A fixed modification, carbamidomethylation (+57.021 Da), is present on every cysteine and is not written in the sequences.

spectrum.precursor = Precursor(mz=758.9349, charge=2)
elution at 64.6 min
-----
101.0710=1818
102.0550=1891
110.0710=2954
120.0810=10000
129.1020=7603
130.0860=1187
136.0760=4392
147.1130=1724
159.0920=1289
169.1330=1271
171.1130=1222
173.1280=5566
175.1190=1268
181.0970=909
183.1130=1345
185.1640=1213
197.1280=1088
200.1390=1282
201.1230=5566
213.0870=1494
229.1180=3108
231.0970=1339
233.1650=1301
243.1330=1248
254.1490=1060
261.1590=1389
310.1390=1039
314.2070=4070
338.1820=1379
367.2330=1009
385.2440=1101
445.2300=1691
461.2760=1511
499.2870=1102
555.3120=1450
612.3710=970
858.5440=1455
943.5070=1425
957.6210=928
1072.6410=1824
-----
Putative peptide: SILFLGKVVDPTEV (prob. 99%)
Share of listed intensity explained: 55%
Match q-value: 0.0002
Order not fixed by the main ion series: S1-I2, G6-V8, P11-V14
Identified fragments: 102.0550 -> imm E, 120.0810 -> imm F, 171.1130 -> int. LG, 173.1280 -> a2, 183.1130 -> b2-H2O, 201.1230 -> b2, 213.0870 -> int. DP, 229.1180 -> y2-H2O, 231.0970 -> int. TE, 233.1650 -> int. LF-CO, 261.1590 -> int. LF, 314.2070 -> b3, 445.2300 -> y4, 461.2760 -> b4, 858.5440 -> b8, 943.5070 -> y9, 957.6210 -> b9, 1072.6410 -> b10

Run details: Enzymatic digestion was performed using trypsin. What were the spectra measured on? Q Exactive HF-X.